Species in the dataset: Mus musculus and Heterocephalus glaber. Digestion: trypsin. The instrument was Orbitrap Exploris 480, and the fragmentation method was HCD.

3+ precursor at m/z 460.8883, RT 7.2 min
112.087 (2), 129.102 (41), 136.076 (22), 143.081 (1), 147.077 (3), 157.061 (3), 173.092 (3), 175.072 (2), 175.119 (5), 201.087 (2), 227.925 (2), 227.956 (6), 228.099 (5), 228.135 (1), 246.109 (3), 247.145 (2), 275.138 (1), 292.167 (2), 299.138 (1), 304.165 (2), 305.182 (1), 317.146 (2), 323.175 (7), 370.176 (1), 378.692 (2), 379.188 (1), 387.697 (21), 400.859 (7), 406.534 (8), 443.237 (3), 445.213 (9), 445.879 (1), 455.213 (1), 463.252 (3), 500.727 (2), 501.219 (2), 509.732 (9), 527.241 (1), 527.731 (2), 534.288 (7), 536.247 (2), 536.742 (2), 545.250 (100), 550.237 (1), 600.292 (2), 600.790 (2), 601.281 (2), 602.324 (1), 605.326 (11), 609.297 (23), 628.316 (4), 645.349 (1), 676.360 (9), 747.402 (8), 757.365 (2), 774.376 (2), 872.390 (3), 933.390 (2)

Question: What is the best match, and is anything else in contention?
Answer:
#1 YKAEDEGQRER (99%)

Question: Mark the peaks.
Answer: 545.250 = y9(2+); 609.297 = y10(2+); 136.076 = immonium Y; 387.697 = y6(2+); 509.732 = y8(2+); 445.213 = y7(2+); 406.534 = y10(3+); 323.175 = y5(2+); 175.119 = y1; 628.316 = y5-NH3; 872.390 = y7-NH3; 443.237 = y3-NH3; 173.092 = internal AE-CO; 600.790 = y10-NH3(2+); 536.742 = y9-NH3(2+); 201.087 = internal AE; 500.727 = y8-H2O(2+); 600.292 = y10-H2O(2+); 378.692 = y6-H2O(2+); 112.087 = immonium R-NH3; 536.247 = y9-H2O(2+); 292.167 = b2; 304.165 = y2; 757.365 = y6-NH3; 501.219 = y8-NH3(2+); 275.138 = b2-NH3; 455.213 = p-NH3(3+); 645.349 = y5; 379.188 = y6-NH3(2+)